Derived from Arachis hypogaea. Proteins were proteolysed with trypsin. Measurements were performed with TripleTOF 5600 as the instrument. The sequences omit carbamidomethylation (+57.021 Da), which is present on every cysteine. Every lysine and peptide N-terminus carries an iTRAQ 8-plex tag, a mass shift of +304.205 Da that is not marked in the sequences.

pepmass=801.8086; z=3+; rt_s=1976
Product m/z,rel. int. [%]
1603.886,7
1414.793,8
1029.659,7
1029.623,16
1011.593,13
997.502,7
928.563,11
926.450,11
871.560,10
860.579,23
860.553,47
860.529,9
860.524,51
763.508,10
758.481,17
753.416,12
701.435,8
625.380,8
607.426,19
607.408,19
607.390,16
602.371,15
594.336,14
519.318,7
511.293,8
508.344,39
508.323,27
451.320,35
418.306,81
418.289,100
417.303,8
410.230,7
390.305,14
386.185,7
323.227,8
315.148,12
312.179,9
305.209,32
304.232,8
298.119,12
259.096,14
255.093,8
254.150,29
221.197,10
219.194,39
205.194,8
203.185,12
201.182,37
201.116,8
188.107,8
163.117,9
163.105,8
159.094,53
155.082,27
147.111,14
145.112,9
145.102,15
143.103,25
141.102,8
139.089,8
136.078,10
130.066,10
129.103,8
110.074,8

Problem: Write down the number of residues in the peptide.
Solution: It contains 18 residues.

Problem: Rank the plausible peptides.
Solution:
1. IPSVGLGTWQAEPGVVGK (99%)

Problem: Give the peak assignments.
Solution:
b1: 418.289
imm(W): 159.094
y6: 860.553
y2: 508.344
y1: 451.320
internal-PGV: 254.150
y3: 607.408
b5: 758.481
b8: 1029.623
b3: 602.371
a1: 390.305
b7: 928.563
b6: 871.560
y5: 763.508
b11: 1414.793
internal-WQA: 386.185

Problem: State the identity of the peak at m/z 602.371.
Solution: mz=602.371; ion=b3; description=the first 3 residues (IPS), charge 1+

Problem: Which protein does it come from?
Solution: NADP-dependent oxidoreductase domain-containing protein (Ahy_B02g060783, A0A445AJH5), residues 45 to 62 (shared; other genes: 1).

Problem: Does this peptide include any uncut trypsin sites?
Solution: No missed sites.